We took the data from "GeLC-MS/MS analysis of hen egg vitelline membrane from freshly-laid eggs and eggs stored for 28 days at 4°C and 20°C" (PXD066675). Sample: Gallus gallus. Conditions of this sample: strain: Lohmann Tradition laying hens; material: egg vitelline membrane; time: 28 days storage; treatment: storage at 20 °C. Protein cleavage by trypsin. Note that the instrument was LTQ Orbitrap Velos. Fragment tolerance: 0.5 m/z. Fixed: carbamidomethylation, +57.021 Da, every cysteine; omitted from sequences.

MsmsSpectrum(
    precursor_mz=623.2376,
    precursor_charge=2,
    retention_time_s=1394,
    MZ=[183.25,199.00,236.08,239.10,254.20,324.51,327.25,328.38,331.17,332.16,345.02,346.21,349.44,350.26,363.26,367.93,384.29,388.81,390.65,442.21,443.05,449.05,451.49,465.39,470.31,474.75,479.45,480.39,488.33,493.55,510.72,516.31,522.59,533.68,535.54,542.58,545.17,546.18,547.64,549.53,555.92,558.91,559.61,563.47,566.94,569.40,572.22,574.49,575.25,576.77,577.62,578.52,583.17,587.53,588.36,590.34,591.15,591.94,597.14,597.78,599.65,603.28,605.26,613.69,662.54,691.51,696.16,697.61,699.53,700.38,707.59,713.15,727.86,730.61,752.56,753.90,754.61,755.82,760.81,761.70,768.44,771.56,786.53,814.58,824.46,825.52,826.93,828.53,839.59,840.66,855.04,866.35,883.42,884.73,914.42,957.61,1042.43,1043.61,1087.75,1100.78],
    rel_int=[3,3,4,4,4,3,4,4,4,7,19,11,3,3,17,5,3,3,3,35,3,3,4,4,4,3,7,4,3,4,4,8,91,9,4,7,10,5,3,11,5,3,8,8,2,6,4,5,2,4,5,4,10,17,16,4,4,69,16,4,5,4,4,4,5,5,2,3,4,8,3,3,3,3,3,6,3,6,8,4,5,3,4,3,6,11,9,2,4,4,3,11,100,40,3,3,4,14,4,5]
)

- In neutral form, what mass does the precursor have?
  The value is 1244.461 Da, the product of (m/z − 1.00728) and 2.

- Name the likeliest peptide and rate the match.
  1. DSCPCM[Oxidation]FQGK: 0.98

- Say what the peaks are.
  345.02: b3-H2O, 363.26: b3, 442.21: b4-H2O or y7++, 479.45: y4, 522.59: y8++, 786.53: y6, 866.35: y7-NH3, 883.42: y7, 914.42: b7, 1042.43: b8, 1043.61: y8